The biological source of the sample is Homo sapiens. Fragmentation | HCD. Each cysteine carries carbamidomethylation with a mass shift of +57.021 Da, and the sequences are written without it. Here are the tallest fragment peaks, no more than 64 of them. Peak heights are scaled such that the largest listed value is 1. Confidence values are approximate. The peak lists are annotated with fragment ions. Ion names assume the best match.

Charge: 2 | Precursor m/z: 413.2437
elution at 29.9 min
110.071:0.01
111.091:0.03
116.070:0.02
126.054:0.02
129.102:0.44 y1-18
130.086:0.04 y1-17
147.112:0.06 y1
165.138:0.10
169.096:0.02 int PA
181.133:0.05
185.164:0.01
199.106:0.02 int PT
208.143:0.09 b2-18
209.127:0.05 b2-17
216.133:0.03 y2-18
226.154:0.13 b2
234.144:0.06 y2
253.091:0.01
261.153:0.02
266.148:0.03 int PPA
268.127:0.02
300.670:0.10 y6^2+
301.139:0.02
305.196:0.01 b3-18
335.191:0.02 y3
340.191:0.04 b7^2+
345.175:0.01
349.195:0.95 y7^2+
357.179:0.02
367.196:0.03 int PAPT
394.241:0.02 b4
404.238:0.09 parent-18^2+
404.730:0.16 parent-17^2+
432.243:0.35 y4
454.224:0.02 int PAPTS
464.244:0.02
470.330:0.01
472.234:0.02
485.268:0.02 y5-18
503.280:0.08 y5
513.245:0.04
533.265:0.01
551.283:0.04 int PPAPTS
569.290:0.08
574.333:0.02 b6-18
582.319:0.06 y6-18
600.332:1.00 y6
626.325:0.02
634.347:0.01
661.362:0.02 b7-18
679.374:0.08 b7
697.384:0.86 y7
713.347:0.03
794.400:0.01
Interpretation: KPPAPTSK
Match probability: 99%
From protein: E3 ubiquitin-protein ligase UBR4 (UBR4, Q5T4S7); Species: Homo sapiens; Precursor neutral mass: 824.473 Da